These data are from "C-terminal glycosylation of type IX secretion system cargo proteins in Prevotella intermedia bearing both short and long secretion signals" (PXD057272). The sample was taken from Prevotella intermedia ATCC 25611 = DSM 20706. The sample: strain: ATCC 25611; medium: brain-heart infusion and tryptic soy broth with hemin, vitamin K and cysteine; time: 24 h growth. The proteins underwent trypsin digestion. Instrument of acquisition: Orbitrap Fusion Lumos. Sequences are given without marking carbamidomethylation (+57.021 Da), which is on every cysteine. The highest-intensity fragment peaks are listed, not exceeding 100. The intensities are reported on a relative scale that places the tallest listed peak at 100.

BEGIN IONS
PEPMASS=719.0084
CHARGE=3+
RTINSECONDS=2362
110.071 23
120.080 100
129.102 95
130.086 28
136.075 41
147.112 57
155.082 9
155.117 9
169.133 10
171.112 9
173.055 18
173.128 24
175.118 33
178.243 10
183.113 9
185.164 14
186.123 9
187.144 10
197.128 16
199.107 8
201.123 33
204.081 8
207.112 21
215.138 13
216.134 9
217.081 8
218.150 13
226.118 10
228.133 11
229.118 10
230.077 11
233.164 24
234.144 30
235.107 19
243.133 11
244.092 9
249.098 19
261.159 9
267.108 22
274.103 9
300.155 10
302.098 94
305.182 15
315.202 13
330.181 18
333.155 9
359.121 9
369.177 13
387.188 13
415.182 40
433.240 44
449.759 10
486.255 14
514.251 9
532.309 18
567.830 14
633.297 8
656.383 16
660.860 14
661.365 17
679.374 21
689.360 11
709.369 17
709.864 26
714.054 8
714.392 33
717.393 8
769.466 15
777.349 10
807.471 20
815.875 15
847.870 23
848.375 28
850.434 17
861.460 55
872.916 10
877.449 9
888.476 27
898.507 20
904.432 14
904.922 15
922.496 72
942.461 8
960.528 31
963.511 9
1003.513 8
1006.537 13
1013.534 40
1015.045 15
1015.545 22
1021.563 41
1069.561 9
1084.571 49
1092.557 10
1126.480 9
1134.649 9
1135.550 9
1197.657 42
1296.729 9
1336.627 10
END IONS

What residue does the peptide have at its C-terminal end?
Lysine, i.e. K.

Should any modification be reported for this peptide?
Yes, this peptide carries oxidation on M15.

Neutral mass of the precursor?
Mass (neutral) 2154.003 Da, computed as (m/z − 1.00728) × 3.

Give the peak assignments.
120.080 [immonium F] | 129.102 [y1-H2O] | 147.112 [y1] | 201.123 [b2] | 130.086 [y1-NH3] | 848.375 [y14²⁺ M+1] | 173.128 [a2] | 847.870 [y14²⁺] | 330.181 [b3-H2O] | 850.434 [y7] | 815.875 [y14-CH4SO²⁺] | 218.150 [y2] | 1336.627 [y11] | 1092.557 [y9] | 183.113 [b2-H2O] | 963.511 [y8] | 717.393 [y6-H2O]

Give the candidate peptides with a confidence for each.
LSFLDNEDEELDEKM[Oxidation]IAK
P(correct): 99%
Probable second peptide in the scan: KGPVFANFVLADEINRAPAK [z=3] - 186.123 [b2] | 315.202 [y3] | 656.383 [y6] | 714.392 [b7] | 769.466 [y7] | 861.460 [b8] | 898.507 [y8] | 960.528 [b9] | 1013.534 [y9] | 1084.571 [y10] | 1197.657 [y11] | 1296.729 [y12]